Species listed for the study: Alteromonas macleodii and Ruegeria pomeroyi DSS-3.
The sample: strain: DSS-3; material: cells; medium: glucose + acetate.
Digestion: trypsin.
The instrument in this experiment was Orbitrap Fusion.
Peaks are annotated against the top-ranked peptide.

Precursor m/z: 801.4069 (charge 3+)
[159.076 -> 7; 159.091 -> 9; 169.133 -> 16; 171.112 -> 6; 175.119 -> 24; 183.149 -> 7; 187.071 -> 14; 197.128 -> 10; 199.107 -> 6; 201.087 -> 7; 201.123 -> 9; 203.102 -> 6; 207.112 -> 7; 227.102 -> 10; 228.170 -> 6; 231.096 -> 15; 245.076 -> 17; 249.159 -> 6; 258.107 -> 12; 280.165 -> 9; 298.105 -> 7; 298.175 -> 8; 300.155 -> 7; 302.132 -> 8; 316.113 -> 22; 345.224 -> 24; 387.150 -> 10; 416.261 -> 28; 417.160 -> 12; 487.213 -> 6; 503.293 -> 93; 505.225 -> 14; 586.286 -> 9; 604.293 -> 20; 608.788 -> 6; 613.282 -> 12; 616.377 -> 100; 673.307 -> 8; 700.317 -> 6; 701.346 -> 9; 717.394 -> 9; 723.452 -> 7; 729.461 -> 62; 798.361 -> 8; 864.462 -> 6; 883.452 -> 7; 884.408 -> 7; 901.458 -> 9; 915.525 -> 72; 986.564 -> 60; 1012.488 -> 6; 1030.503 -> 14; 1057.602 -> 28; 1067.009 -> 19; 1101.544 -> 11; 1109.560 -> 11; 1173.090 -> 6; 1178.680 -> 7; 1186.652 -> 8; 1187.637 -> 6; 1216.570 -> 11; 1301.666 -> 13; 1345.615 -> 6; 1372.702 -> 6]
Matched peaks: 175.119: y1, 345.224: y3, 416.261: y4, 503.293: y5, 616.377: y6, 729.461: y7, 915.525: y9, 986.564: y10, 1057.602: y11, 1186.652: y12, 1301.666: y13, 1372.702: y14, 228.170: b2, 604.293: b6, 701.346: b7, 901.458: b9, 1030.503: b10, 1101.544: b11, 1216.570: b12, 608.788: b12^2+, 1345.615: b13, 673.307: b13^2+, 298.175: b3-NH3, 586.286: b6-H2O, 883.452: b9-H2O, 1012.488: b10-H2O, 700.317: b14-NH3^2+, 159.076: SA internal, 169.133: PV-CO internal, 171.112: GL internal, 187.071: AD internal, 197.128: PV internal, 201.087: EA internal, 201.123: VT internal, 203.102: TE-CO internal, 231.096: TE internal, 245.076: DE internal, 258.107: AAD internal, 298.105: EAD-H2O internal, 300.155: DAL internal, 302.132: TEA internal, 316.113: EAD internal, 387.150: DSSP internal, 417.160: TEAD internal, 613.282: PVTEAD internal
Leading candidate: VKSDSSPVTEADEAADALISAGLR
Probability: 99%
Modifications: none
Chemical formula: C100H168N28O40
Cleavages seen: 16 of 23
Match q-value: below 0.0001
Protein: 3'(2'),5'-bisphosphate nucleotidase CysQ (cysQ, Q5LWI1)
Position in protein: 34-57
Taxon: Ruegeria pomeroyi
Precursor neutral mass: 2401.199 Da
Stretches of unproven order: V1-K2, S3-S6, V8-T9, D16-A17, G22-L23